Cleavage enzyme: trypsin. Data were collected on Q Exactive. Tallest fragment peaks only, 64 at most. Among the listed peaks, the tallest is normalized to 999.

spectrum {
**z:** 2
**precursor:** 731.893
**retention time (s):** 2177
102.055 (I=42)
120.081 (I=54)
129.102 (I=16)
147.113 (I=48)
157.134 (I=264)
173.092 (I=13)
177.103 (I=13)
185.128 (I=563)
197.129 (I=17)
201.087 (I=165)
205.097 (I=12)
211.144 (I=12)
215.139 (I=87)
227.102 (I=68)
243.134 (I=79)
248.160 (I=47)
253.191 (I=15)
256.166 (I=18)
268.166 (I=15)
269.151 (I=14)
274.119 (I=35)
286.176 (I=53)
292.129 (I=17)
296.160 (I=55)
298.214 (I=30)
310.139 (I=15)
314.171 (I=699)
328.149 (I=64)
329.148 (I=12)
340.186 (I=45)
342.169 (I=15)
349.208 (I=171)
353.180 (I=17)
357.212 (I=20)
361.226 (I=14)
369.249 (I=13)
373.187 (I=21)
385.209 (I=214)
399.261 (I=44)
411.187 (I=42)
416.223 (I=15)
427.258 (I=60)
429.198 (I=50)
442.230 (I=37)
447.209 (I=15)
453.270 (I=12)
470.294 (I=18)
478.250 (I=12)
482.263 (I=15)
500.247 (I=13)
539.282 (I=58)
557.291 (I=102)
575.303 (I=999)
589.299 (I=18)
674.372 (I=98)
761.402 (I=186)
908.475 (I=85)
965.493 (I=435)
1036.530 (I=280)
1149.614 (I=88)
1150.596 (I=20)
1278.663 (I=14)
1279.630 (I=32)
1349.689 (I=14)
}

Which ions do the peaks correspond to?
102.055 -> immonium E, 120.081 -> immonium F, 129.102 -> y(1)-H2O, 147.113 -> y(1), 157.134 -> a(2), 173.092 -> internal-AE-CO, 177.103 -> internal-GF-CO, 185.128 -> b(2), 197.129 -> internal-VP, 201.087 -> internal-AE, 205.097 -> internal-GF, 215.139 -> internal-EL-CO, 227.102 -> internal-PE, 243.134 -> internal-EL, 248.160 -> y(2), 274.119 -> internal-GFS-H2O, 286.176 -> a(3), 292.129 -> internal-GFS, 296.160 -> b(3)-H2O, 310.139 -> internal-PET-H2O, 314.171 -> b(3), 328.149 -> internal-PET, 349.208 -> y(3), 385.209 -> internal-AELA, 399.261 -> a(4), 427.258 -> b(4), 429.198 -> internal-PETT, 478.250 -> y(4), 557.291 -> y(5)-H2O, 575.303 -> y(5), 674.372 -> y(6), 761.402 -> y(7), 908.475 -> y(8), 965.493 -> y(9), 1036.530 -> y(10), 1149.614 -> y(11), 1278.663 -> y(12), 1349.689 -> y(13)

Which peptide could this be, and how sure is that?
  IAELAGFSVPETTK	almost certain